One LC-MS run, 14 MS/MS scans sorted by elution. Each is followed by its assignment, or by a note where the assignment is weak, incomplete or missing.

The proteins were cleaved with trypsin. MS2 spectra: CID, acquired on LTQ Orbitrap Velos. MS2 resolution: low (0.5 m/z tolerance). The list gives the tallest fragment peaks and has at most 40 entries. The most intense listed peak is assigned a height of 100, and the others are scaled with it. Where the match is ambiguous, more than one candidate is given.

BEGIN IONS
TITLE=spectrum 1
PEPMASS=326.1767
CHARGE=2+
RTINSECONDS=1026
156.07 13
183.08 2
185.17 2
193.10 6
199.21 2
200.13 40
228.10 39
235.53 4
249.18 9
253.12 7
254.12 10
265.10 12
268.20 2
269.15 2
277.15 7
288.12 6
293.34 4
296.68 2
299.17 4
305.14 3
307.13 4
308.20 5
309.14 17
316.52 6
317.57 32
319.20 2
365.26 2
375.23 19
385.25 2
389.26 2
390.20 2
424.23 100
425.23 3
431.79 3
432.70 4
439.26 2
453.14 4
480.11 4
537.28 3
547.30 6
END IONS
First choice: unidentified

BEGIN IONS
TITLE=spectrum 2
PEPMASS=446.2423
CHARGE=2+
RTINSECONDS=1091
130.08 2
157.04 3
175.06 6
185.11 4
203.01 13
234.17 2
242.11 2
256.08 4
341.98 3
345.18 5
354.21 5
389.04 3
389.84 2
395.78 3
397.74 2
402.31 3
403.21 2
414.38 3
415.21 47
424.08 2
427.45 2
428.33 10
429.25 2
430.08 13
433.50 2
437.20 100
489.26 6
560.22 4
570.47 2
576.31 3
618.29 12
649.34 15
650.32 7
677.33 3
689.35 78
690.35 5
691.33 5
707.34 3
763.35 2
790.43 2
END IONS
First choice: TTAESALAK [0.90]
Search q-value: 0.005; Order not shown by the fragments: A6-K9
Fragment ions: {"130.08": "y1-17", "175.06": "a2", "185.11": "b2-18", "203.01": "b2", "256.08": "b3-18", "345.18": "y7^2", "395.78": "y8^2", "402.31": "y4", "437.20": "precursor-18^2", "489.26": "y5", "618.29": "y6", "689.35": "y7", "690.35": "y7 13C", "790.43": "y8"}

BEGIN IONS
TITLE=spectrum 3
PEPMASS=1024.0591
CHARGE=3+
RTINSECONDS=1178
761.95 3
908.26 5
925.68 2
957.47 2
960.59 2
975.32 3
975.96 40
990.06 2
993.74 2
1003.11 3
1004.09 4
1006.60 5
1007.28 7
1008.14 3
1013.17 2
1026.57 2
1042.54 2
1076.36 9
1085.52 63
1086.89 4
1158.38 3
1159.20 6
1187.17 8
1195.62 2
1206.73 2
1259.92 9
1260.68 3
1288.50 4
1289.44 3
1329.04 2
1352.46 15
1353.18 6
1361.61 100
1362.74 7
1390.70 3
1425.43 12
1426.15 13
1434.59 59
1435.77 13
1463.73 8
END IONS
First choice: not identified

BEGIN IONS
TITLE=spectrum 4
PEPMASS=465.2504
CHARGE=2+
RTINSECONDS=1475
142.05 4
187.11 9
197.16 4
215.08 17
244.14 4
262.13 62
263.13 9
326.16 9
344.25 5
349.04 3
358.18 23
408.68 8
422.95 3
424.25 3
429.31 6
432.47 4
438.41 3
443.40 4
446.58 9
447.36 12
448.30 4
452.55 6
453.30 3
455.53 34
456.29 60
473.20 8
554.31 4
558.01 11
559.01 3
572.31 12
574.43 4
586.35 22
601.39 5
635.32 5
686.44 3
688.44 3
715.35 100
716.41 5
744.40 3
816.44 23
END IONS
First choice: ITEIDPNK [0.95]
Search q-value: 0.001; Order not shown by the fragments: P6-K8
Fragment ions: {"187.11": "a2", "197.16": "b2-18", "215.08": "b2", "244.14": "y2-17", "326.16": "b3-18", "344.25": "b3", "358.18": "y3", "408.68": "y7^2", "429.31": "a4", "456.29": "precursor-18^2", "473.20": "y4", "554.31": "b5-18", "572.31": "b5", "586.35": "y5", "715.35": "y6", "716.41": "y6 13C", "816.44": "y7"}

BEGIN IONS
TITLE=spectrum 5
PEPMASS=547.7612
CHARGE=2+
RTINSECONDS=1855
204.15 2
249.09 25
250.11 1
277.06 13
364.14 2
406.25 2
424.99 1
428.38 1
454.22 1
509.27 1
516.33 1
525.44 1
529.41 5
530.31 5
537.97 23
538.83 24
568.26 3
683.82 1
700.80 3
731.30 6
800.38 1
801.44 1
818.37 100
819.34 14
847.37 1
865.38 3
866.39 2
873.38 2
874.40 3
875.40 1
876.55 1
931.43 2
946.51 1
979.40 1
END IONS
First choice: YISYNSYGK [0.98]
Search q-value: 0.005; Order not shown by the fragments: Y1-I2, N5-Y7, G8-K9
Fragment ions: {"204.15": "y2", "249.09": "a2", "277.06": "b2", "364.14": "b3", "538.83": "precursor-18^2", "568.26": "y5", "731.30": "y6", "818.37": "y7", "819.34": "y7 13C", "874.40": "b7-17", "875.40": "b7-17 13C"}

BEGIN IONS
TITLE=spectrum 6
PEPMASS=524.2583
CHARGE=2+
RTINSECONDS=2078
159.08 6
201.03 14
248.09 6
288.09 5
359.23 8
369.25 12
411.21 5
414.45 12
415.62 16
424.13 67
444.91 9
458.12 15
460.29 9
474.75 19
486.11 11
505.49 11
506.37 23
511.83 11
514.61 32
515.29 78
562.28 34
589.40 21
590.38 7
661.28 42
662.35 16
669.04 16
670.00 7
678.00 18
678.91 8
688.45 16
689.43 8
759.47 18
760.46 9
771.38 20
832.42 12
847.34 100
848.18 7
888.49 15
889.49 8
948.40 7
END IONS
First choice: no confident match

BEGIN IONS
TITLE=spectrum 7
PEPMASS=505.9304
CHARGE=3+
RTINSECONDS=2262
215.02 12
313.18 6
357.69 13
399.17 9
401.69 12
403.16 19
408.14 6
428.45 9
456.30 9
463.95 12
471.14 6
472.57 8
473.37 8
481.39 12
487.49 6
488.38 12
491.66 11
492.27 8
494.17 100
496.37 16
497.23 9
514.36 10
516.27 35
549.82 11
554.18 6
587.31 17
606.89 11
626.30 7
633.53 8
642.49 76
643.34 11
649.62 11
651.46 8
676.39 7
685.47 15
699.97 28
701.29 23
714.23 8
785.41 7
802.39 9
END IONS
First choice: [Acetyl]-GDRGSGAAKPIWMK [0.60]
Fragment ions: {"215.02": "b2", "313.18": "b7-18^2", "357.69": "b8^2", "401.69": "y6^2", "492.27": "y9-18^2", "554.18": "b6-18", "626.30": "b7-17", "642.49": "y12-18^2", "651.46": "y12^2", "676.39": "b13-18^2", "685.47": "b13^2", "714.23": "b8", "785.41": "y6-17", "802.39": "y6"}

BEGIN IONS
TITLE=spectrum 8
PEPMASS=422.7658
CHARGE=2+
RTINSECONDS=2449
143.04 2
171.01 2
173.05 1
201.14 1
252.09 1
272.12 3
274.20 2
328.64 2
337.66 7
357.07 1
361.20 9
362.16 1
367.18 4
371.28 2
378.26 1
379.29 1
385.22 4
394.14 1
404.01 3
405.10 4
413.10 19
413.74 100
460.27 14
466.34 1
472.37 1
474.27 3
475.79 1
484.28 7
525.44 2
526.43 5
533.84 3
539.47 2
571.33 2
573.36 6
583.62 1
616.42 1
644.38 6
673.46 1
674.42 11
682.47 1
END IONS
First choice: GLTLVSVR [0.90]
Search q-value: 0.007; Order not shown by the fragments: G1-L2, V7-R8
Fragment ions: {"272.12": "b3", "274.20": "y2", "328.64": "y6-18^2", "337.66": "y6^2", "361.20": "y3", "362.16": "y3 13C", "367.18": "b4-18", "385.22": "b4", "413.74": "precursor-18^2", "460.27": "y4", "484.28": "b5", "571.33": "b6", "573.36": "y5", "674.42": "y6"}

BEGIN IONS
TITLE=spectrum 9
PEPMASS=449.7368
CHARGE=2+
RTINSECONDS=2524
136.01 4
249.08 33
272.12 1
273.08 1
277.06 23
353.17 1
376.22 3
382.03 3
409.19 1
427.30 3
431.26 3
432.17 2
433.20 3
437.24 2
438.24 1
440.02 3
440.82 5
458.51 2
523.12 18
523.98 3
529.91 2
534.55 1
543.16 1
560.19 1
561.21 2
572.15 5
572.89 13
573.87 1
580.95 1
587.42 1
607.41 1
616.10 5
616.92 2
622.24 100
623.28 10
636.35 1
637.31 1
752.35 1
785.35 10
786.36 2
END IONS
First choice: LYVNFDK [0.90]
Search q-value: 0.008; Order not shown by the fragments: F5-K7
Fragment ions: {"136.01": "imm(Y)", "249.08": "a2", "277.06": "b2", "376.22": "b3", "409.19": "y3", "440.82": "precursor-18^2", "523.12": "y4", "523.98": "y4 13C", "622.24": "y5", "623.28": "y5 13C", "785.35": "y6", "786.36": "y6 13C"}

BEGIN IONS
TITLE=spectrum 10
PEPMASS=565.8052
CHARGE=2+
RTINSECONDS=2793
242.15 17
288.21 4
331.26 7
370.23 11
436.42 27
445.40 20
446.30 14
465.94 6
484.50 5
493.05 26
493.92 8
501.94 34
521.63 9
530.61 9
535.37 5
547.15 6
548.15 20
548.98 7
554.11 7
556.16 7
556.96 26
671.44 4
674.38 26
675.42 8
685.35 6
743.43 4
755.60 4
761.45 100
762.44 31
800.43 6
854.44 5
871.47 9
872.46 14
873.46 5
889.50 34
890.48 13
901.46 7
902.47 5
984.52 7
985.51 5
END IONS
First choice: AGLQSDIDALK [0.99]
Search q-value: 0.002; Order not shown by the fragments: D6-I7, L10-K11
Fragment ions: {"242.15": "b3", "331.26": "y3", "370.23": "b4", "436.42": "y8-18^2", "445.40": "y8^2", "446.30": "y4", "501.94": "y9^2", "530.61": "y10^2", "556.96": "precursor-18^2", "674.38": "y6", "675.42": "y6 13C", "685.35": "b7", "743.43": "y7-18", "761.45": "y7", "762.44": "y7 13C", "800.43": "b8", "854.44": "b9-17", "871.47": "b9", "872.46": "y8-17", "873.46": "y8-17 13C", "889.50": "y8", "890.48": "y8 13C"}

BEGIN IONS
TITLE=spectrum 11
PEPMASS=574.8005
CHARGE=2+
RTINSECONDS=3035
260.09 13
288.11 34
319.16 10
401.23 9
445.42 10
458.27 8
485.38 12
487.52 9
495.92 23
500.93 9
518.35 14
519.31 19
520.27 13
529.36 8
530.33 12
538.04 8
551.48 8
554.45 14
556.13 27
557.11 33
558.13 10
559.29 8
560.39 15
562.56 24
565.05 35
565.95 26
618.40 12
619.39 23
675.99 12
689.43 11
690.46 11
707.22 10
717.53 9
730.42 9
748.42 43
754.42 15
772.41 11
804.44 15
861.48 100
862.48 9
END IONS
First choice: TWLETETLR [0.85]
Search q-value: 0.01; Order not shown by the fragments: T1-W2, E6-R9
Fragment ions: {"260.09": "a2", "288.11": "b2 or y2", "401.23": "b3", "518.35": "y4", "530.33": "b4", "619.39": "y5", "730.42": "y6-18", "748.42": "y6", "861.48": "y7", "862.48": "y7 13C"}

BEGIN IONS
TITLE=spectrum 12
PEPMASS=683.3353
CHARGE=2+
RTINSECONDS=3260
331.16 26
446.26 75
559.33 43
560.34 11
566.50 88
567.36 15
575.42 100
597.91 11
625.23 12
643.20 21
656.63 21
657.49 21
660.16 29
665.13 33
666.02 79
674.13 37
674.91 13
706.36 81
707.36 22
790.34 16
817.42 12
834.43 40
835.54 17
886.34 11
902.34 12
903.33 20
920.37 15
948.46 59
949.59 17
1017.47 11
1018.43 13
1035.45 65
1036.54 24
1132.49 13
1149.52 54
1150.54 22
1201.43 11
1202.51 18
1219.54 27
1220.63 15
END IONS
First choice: not identified

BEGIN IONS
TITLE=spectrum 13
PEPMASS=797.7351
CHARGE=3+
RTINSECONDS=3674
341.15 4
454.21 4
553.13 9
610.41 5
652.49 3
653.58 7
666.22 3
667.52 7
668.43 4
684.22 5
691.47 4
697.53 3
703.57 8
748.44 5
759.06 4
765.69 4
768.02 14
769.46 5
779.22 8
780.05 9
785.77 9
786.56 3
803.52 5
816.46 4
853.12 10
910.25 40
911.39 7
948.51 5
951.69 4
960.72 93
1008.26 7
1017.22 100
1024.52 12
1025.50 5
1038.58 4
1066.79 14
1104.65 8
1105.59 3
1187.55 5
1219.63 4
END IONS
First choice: unidentified

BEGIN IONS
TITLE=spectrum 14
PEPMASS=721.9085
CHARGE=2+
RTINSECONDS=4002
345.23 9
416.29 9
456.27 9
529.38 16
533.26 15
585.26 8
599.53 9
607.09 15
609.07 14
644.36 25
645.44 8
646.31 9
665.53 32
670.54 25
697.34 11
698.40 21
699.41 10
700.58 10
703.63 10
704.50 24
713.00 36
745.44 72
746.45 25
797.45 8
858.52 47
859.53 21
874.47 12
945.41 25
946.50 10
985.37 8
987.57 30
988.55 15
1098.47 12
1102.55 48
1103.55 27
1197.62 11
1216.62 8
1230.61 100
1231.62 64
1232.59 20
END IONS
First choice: ILTGIAEVIGEAEK [0.99]
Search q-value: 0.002; Order not shown by the fragments: T3-I5, G10-K14
Fragment ions: {"533.26": "y5", "609.07": "y12^2", "646.31": "y6", "665.53": "y13^2", "698.40": "b7", "699.41": "b7 13C", "713.00": "precursor-18^2", "745.44": "y7", "746.45": "y7 13C", "797.45": "b8", "874.47": "y8", "945.41": "y9", "946.50": "y9 13C", "1216.62": "y12"}